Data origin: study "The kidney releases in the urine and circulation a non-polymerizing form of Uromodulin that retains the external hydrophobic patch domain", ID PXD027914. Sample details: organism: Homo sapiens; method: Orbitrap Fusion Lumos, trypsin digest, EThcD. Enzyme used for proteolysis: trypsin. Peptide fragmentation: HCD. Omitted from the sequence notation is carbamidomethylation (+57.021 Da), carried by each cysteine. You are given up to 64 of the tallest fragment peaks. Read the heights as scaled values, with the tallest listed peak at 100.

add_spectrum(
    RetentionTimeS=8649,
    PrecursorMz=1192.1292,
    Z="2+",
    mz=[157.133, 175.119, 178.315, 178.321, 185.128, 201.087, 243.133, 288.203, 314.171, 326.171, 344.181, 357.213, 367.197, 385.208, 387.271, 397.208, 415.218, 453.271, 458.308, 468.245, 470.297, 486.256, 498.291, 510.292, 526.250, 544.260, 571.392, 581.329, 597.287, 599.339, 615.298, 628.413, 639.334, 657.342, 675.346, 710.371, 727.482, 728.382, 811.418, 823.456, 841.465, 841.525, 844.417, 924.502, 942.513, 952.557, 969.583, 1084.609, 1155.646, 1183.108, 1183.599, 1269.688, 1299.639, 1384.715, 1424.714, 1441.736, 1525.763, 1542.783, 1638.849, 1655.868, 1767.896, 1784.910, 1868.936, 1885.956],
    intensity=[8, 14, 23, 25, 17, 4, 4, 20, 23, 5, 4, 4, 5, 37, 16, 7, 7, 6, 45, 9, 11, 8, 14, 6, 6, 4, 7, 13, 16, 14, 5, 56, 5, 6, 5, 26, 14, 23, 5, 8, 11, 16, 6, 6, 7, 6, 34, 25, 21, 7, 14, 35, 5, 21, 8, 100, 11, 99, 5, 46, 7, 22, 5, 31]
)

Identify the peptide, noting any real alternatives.
1. ALEALTELTGDNADQNVGIAVLR 99%

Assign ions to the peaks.
175.119 is y1; 288.203 is y2; 387.271 is y3; 458.308 is y4; 571.392 is y5; 628.413 is y6; 727.482 is y7; 841.525 is y8; 969.583 is y9; 1084.609 is y10; 1155.646 is y11; 1269.688 is y12; 1384.715 is y13; 1441.736 is y14; 1542.783 is y15; 1655.868 is y16; 1784.910 is y17; 1885.956 is y18; 185.128 is b2; 314.171 is b3; 385.208 is b4; 498.291 is b5; 599.339 is b6; 728.382 is b7; 841.465 is b8; 942.513 is b9; 1299.639 is b13; 952.557 is y9-NH3; 1424.714 is y14-NH3; 1525.763 is y15-NH3; 1638.849 is y16-NH3; 1767.896 is y17-NH3; 1868.936 is y18-NH3; 367.197 is b4-H2O; 581.329 is b6-H2O; 710.371 is b7-H2O; 823.456 is b8-H2O; 924.502 is b9-H2O; 157.133 is a2; 357.213 is a4; 470.297 is a5; 201.087 is EA internal; 243.133 is LE internal; 326.171 is LTE-H2O internal; 344.181 is LTE internal; 415.218 is EALT internal

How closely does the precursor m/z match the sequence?
Theory gives m/z 1192.1268; the error is then +2.0 ppm.